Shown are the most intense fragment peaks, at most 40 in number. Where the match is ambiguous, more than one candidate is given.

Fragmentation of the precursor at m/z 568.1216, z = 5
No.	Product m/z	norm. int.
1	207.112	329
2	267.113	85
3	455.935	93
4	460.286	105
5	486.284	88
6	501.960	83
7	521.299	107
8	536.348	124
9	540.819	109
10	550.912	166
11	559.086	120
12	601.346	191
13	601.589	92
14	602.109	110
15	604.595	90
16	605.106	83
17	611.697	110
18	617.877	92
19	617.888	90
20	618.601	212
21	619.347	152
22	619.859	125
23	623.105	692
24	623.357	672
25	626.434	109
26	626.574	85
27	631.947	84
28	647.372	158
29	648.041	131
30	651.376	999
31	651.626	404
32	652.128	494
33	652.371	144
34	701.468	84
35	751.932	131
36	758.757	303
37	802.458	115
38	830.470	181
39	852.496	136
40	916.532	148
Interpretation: SFISKDSIQKSLHMYLEKLKQKKG (highly likely)
Error: +1.2 ppm | Explained intensity: 20% | Order not fixed by the main ion series: S1-F2, S4-K5, D6-L12, L16-K18, L19-K20, Q21-G24
Labelled peaks: y4 at 460.286; y6 at 701.468; y9^2 at 536.348; y10^2 at 617.877; y11^3 at 455.935; y12^2 at 751.932; y19^3 at 758.757; y21^3 at 830.470; y22^5 at 521.299; a2 at 207.112

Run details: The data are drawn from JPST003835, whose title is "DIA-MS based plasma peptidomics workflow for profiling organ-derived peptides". The sample originates from Mus musculus. Recorded for this sample: material: kidney; extract: endogenous peptide extract. The samples were not digested with a protease. Recorded on timsTOF HT.